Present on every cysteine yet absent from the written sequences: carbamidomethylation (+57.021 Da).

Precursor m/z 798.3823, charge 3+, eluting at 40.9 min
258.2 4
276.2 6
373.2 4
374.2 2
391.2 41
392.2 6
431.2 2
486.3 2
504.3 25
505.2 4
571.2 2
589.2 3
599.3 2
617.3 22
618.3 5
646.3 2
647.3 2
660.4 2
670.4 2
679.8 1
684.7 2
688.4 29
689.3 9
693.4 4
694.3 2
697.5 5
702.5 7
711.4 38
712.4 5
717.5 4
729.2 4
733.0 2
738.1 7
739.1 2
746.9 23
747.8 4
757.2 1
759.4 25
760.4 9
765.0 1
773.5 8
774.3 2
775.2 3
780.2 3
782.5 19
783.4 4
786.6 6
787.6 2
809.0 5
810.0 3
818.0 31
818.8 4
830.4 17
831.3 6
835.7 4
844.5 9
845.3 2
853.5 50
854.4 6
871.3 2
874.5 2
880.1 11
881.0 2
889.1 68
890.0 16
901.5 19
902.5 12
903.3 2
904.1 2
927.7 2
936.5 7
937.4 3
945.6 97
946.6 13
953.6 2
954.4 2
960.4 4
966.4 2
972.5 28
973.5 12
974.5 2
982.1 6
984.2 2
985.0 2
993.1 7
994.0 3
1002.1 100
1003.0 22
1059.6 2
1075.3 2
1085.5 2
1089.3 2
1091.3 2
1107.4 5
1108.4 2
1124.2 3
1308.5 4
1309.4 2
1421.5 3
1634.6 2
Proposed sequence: EDWGTGENAFSNIAAAAALLDEK, probability 99%
Modifications: none | Calculated monoisotopic mass: 2392.1183 Da | Precursor mass error: +2.8 ppm | Share of listed intensity explained: 81% | Bond coverage: 17 of 22 | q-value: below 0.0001 | Observed mass: 2392.125 Da | Order not shown by the fragments: E1-W3, N8-A9, S11-N12, E22-K23
Peak assignments: y2-H2O = 258.2, y2 = 276.2, y3-H2O = 373.2, y3 = 391.2, y3 isotope = 392.2, b3 = 431.2, y4-H2O = 486.3, y4 = 504.3, y4 isotope = 505.2, b5-H2O = 571.2, b5 = 589.2, y5 = 617.3, y5 isotope = 618.3, b6 = 646.3, y6-H2O = 670.4, y6 = 688.4, y6 isotope = 689.3, b13^2 = 711.4, y14^2 = 717.5, b14^2 = 746.9, y7 = 759.4, y7 isotope = 760.4, b7 = 775.2, b15^2 = 782.5, b16-H2O^2 = 809.0, b16^2 = 818.0, y8 = 830.4, y8 isotope = 831.3, b17-H2O^2 = 844.5, b17^2 = 853.5, b8-H2O = 871.3, b18-H2O^2 = 880.1, b18^2 = 889.1, y9 = 901.5, y9 isotope = 902.5, b19-H2O^2 = 936.5, b19^2 = 945.6, y19^2 = 953.6, b9 = 960.4, y10 = 972.5, y10 isotope = 973.5, y20^2 = 982.1, b20-H2O^2 = 993.1, b20^2 = 1002.1, b10-H2O = 1089.3, b10 = 1107.4, b10 isotope = 1108.4, b12 = 1308.5, b12 isotope = 1309.4, b13 = 1421.5

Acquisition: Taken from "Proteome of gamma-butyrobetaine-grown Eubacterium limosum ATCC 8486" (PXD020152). Organism: Eubacterium limosum. The sample: strain: ATCC 8486; genome: CP019962.1; material: cells; treatment: gamma-butyrobetaine as growth substrate; dose: 50 mM; medium: defined anaerobic low salt medium. Proteins were digested with trypsin. What were the spectra measured on? Orbitrap Fusion. Fragments were measured at unit resolution, so match them within 0.5 m/z.